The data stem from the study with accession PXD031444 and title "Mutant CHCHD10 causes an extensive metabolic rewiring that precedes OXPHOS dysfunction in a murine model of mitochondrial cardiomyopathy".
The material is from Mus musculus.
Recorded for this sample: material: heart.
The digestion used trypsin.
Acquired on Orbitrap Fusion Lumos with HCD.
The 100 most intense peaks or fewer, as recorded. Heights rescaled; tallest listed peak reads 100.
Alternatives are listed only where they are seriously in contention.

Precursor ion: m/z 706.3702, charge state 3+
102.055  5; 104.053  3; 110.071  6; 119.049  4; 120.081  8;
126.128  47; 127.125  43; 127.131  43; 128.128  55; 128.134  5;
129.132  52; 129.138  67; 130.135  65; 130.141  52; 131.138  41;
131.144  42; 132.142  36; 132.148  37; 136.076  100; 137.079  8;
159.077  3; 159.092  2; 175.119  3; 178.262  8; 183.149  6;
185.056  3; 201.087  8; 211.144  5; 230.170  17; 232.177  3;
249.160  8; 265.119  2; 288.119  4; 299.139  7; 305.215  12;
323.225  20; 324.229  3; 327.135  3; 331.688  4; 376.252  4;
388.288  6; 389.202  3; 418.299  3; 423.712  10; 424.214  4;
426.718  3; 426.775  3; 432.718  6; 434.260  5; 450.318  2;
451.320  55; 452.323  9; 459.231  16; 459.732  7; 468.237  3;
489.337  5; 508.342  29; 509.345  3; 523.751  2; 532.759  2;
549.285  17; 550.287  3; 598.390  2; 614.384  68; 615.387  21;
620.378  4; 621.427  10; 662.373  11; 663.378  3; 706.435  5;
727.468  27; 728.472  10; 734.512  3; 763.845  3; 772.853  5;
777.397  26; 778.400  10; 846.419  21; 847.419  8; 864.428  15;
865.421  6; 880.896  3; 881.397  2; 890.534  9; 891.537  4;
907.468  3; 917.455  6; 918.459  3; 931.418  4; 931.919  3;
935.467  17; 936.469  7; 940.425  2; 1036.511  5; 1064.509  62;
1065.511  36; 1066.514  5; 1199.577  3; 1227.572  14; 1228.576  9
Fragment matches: 451.320 is y1 +K(tmtpro) | 614.384 is y2 +Y | 727.468 is y3 +L | 890.534 is y4 +Y | 434.260 is b1 +(tmtpro)-E | 549.285 is b2 +D | 662.373 is b3 +L | 777.397 is b4 +D | 864.428 is b5 +S | 935.467 is b6 +A | 1064.509 is b7 +E | 1227.572 is b8 +Y | 846.419 is b5-H2O | 917.455 is b6-H2O | 907.468 is a6 | 1036.511 is a7 | 1199.577 is a8 | 159.077 is int(SA) | 201.087 is int(AE) | 288.119 is int(SAE) | 299.139 is int(YY-CO) | 327.135 is int(YY) | 102.055 is immonium E | 136.076 is immonium Y | 305.215 is intact tag | 126.128 is reporter | 127.125 is reporter | 127.131 is reporter | 128.128 is reporter | 128.134 is reporter | 129.132 is reporter | 129.138 is reporter | 130.135 is reporter | 130.141 is reporter | 131.138 is reporter | 131.144 is reporter | 132.142 is reporter | 132.148 is reporter | 137.079 is immonium Y 13C | 452.323 is y1 13C | 550.287 is b2 13C | 615.387 is y2 13C | 663.378 is b3 13C | 728.472 is y3 13C | 778.400 is b4 13C | 847.419 is b5-H2O 13C | 891.537 is y4 13C | 918.459 is b6-H2O 13C | 936.469 is b6 13C | 1065.511 is b7 13C | 1066.514 is b7 13C2 | 1228.576 is b8 13C
Best hit: (tmtpro)-EDLDSAEYYLYK(tmtpro)
Confidence in the match: 0.99
Alternative assignments: none close
Modifications: a TMTpro tag on the N-terminus and a TMTpro tag on K12
Calculated mass: 2116.0861 Da
Matched intensity: 82%
Backbone bonds with an ion: 11 of 11
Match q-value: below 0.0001
Protein: Small ribosomal subunit protein mS27 (Mrps27, Q8BK72)
Location: 83-94
Taxon: Mus musculus
Observed mass: 2116.089 Da